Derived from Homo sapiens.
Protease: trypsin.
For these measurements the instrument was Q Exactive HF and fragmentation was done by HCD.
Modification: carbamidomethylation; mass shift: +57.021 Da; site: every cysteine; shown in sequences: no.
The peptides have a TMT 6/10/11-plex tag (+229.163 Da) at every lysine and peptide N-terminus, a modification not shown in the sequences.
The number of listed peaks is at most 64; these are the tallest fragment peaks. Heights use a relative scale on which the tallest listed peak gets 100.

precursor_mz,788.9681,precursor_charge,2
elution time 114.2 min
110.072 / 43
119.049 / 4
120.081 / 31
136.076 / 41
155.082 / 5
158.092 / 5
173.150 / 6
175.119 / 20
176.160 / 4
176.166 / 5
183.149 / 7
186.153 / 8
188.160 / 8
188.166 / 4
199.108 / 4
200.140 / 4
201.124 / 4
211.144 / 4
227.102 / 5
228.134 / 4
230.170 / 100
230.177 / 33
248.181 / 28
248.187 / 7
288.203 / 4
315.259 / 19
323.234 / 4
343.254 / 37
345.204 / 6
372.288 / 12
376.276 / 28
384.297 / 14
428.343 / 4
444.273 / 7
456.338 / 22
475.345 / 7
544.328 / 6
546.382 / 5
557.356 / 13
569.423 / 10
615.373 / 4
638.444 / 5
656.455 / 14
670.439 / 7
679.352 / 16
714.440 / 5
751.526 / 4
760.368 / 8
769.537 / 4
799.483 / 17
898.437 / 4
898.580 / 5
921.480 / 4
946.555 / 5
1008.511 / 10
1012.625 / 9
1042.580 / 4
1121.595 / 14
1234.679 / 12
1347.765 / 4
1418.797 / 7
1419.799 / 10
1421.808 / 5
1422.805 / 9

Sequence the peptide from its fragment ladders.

At charge 2+, a precursor m/z of 788.9681 gives a neutral mass of 1575.922 Da.

Reading the y ions from the C-terminus, with water plus a proton (19.018) as the start:
y1 175.119: +156.101 = R
y2 288.203: +113.084 = L/I
y 679.352: +391.149 = a gap, left open
y 921.480: +242.128 = a mass that would fit E + L/I
y 1008.511: +87.031 = S
y 1121.595: +113.084 = L/I
y 1234.679: +113.084 = L/I
The whole peptide (MH+) lies 342.25 above the last y ion, matching L/I with the terminal +229.16

The b ladder begins at 1.007 (a proton) and is read from the N-terminus:
b1 343.254: +342.247 = L/I with the terminal +229.16
b2 456.338: +113.084 = L/I
b3 569.423: +113.085 = L/I
b4 656.455: +87.032 = S
b5 769.537: +113.082 = L/I
b6 898.580: +129.043 = E
b 1012.625: +114.045 = perhaps N, or G + G

From b 1012.625, y 288.203 and the neutral mass: 277.11 = a mass that would fit N + Y

Sequence with mass gaps: LLLSLE<114.045><277.11>LR. L stands for leucine or isoleucine, which have the same mass.

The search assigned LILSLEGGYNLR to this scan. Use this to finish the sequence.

Gap 114.045 -> GG (114.043)
Gap 277.11 -> YN (277.106)
Peptide mass: 1575.919 Da (calculated).

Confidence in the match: 99%
Annotated peaks: imm. Y 136.076; y1-NH3 158.092; y1 175.119; cleaved tag 230.170; y2 288.203; a1 315.259; b1 343.254; a2 428.343; b2 456.338; b3 569.423; b4-H2O 638.444; b4 656.455; y6 679.352; b5-H2O 751.526; b5 769.537; b6 898.580; y8 921.480; y9 1008.511; b8 1012.625; y10 1121.595; y11 1234.679